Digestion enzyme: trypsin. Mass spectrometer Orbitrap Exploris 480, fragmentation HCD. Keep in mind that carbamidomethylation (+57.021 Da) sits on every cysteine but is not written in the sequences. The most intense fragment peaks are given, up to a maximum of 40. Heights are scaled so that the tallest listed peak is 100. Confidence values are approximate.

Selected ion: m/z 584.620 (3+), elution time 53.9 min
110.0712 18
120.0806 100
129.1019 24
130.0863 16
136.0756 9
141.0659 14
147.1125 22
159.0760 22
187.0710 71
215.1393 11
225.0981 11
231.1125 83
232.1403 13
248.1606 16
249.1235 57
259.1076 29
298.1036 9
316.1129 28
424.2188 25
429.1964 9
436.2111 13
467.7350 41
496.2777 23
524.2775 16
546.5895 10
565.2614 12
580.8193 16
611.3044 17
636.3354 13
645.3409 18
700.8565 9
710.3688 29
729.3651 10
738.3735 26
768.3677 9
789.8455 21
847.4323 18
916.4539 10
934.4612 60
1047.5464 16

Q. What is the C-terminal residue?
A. Lysine [K].

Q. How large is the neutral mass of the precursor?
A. The calculation (m/z − 1.00728) × 3 returns 1750.838 Da.

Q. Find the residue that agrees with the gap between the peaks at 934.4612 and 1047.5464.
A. For a gap of 113.0852, the match is leucine or isoleucine (L/I), with residue mass 113.0841.

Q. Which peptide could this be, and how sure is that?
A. EFGEELISHVDTFTK
Match probability: 0.99
Could also be: n/a

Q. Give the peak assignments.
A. 110.0712: immonium H; 120.0806: immonium F; 129.1019: y1-H2O; 130.0863: y1-NH3; 147.1125: y1; 159.0760: GE-CO internal; 187.0710: GE internal; 225.0981: SH internal; 248.1606: y2; 249.1235: a2; 259.1076: b2-H2O; 298.1036: GEE-H2O internal; 316.1129: GEE internal; 424.2188: y7++; 429.1964: GEEL internal; 467.7350: y8++; 496.2777: y4; 524.2775: y9++; 580.8193: y10++; 611.3044: y5; 636.3354: y11-H2O++; 645.3409: y11++; 700.8565: y12-H2O++; 710.3688: y6; 729.3651: y13-H2O++; 738.3735: y13++; 847.4323: y7; 916.4539: y8-H2O; 934.4612: y8; 1047.5464: y9

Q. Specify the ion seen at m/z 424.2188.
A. The peak at m/z 424.2188 is assigned to y7++, which represents the last 7 residues (HVDTFTK), charge 2+.

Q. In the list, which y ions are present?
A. y1, y2, y4, y5, y6, y7, y8, y9, y10, y11 and y13.

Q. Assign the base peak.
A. The signal at m/z 120.0806 corresponds to immonium F, namely the immonium ion of phenylalanine.